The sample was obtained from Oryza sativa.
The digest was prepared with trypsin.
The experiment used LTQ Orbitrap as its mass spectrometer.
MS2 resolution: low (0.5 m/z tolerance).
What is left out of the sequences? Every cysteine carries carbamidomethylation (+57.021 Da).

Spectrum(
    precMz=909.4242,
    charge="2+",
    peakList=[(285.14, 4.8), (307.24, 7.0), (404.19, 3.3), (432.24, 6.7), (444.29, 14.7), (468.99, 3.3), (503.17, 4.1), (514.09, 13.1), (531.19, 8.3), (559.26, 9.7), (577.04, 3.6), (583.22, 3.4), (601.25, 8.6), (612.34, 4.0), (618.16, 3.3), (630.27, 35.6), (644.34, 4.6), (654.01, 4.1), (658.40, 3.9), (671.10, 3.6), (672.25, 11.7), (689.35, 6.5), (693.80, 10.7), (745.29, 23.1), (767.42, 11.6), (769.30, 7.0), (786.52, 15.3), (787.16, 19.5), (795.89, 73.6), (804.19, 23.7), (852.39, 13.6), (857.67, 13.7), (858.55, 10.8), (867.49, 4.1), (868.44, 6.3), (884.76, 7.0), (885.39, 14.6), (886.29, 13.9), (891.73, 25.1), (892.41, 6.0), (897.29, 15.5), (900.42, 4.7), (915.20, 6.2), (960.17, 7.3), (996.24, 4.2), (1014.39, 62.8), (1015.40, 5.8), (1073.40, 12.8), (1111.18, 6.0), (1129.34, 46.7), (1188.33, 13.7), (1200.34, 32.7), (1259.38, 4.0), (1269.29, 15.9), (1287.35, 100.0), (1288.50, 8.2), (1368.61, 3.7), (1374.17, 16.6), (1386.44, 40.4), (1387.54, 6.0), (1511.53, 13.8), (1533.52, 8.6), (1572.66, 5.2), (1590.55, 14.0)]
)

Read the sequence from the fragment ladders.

At charge 2+, a precursor m/z of 909.4242 gives a neutral mass of 1816.834 Da.

Starting from water plus a proton (19.018), the y series reads from the C-terminus:
y ion 559.26: +540.24 = a gap of unknown composition
y ion 630.27: +71.01 = A
y ion 745.29: +115.02 = D
y ion 915.20: +169.91 = a mass that would fit A + V, or G + L/I
y ion 1014.39: +99.19 = V
y ion 1129.34: +114.95 = D
y ion 1200.34: +71.00 = A
y ion 1287.35: +87.01 = S
y ion 1386.44: +99.09 = V
y ion 1533.52: +147.08 = F
y ion 1590.55: +57.03 = G
Taking the last y ion from MH+ leaves 227.29 = a mass that would fit A + R, or K/Q + V, or L/I + N

b series, read from the N-terminus, starting from a proton (1.007):
b ion 285.14: +284.13 = a mass that would fit F + H, or H + M(+15.99), or K/Q + R
b ion 432.24: +147.10 = F
b ion 531.19: +98.95 = V
b ion 618.16: +86.97 = S
b ion 689.35: +71.19 = A
b ion 804.19: +114.84 = D
b ion 960.17: +155.98 = a mass that would fit R, or G + V
b ion 1073.40: +113.23 = L/I
b ion 1188.33: +114.93 = D
b ion 1259.38: +71.05 = A
b ion 1511.53: +252.15 = a mass that would fit D + H
Beyond the last b ion, up to the whole peptide (MH+, less water): 288.30 = a mass that would fit C(+57.02) + K/Q

Given the precursor mass, the b ion at 960.17 and the y ion at 915.20 break bonds that are 56.52 apart: G

So far the sequence reads [227.29]GFVSADVGLDA[252.15][288.30], with masses in place of the unread parts. Read L as L or I.

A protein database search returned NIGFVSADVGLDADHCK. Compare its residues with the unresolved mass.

227.29 = NI (calculated 227.127)
252.15 = DH (calculated 252.086)
288.30 = C[Carbamidomethyl]K (calculated 288.126)
The whole peptide comes to 1816.841 Da, against 1816.834 measured.

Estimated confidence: 0.99
Fragment assignments: 1287.35 -> y12, 795.89 -> y15 2+, 1014.39 -> y9, 1129.34 -> y10, 1386.44 -> y13, 630.27 -> y5, 1200.34 -> y11, 804.19 -> b8, 745.29 -> y6, 787.16 -> b8-NH3, 897.29 -> y8-H2O, 885.39 -> b9-H2O, 1590.55 -> y15, 1511.53 -> b15, 1188.33 -> b12, 852.39 -> y16 2+, 514.09 -> b5-NH3, 1073.40 -> b11, 672.25 -> b7-NH3, 767.42 -> y14 2+, 693.80 -> y13 2+, 559.26 -> y4, 601.25 -> b6-NH3 or y11 2+, 1533.52 -> y14, 531.19 -> b5, 1288.50 -> y12 13C, 960.17 -> b10, 432.24 -> b4, 689.35 -> b7, 915.20 -> y8, 1387.54 -> y13 13C, 1015.40 -> y9 13C, 1572.66 -> y15-H2O, 285.14 -> b3, 900.42 -> precursor-H2O 2+, 644.34 -> y12 2+, 996.24 -> y9-H2O, 503.17 -> a5, 1259.38 -> b13, 1368.61 -> y13-H2O, 671.10 -> b7-H2O, 618.16 -> b6, 404.19 -> a4